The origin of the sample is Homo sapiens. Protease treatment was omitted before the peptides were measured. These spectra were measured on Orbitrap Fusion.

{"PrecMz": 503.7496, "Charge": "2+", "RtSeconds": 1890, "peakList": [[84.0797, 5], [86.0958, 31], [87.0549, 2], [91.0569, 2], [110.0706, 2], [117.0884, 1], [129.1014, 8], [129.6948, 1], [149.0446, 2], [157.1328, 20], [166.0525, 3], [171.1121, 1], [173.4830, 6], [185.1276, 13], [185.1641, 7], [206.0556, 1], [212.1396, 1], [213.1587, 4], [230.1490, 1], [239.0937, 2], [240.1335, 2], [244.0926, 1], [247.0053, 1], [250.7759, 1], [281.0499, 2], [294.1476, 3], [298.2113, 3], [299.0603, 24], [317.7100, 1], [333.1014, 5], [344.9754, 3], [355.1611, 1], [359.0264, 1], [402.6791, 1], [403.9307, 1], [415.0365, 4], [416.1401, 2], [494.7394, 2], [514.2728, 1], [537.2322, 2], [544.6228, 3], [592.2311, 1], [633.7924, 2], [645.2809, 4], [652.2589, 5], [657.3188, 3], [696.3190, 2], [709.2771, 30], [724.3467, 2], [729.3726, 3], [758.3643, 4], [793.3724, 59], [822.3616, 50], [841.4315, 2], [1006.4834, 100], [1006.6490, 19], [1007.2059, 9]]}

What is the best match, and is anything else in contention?
ALLGDNEKM(ox)
Conf.: very strong

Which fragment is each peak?
166.0525 = y1, 294.1476 = y2, 537.2322 = y4, 652.2589 = y5, 709.2771 = y6, 822.3616 = y7, 185.1276 = b2, 298.2113 = b3, 841.4315 = b8, 230.1490 = y2-CH4SO, 645.2809 = y6-CH4SO, 758.3643 = y7-CH4SO, 402.6791 = y7-H2O 2+, 696.3190 = b7-NH3, 157.1328 = a2, 494.7394 = prec-H2O 2+, 1006.4834 = prec, 416.1401 = int. GDNE, 84.0797 = immonium K-NH3, 86.0958 = immonium L/I, 87.0549 = immonium N

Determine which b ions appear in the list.
b2, b3 and b8.

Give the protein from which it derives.
Phosphatidylinositol 3-kinase catalytic subunit type 3 (PIK3C3, Q8NEB9), residues 575 to 583.

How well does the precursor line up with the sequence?
The calculated m/z is 503.7473, so the error is +4.5 ppm.

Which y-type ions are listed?
y1, y2, y4, y5, y6 and y7.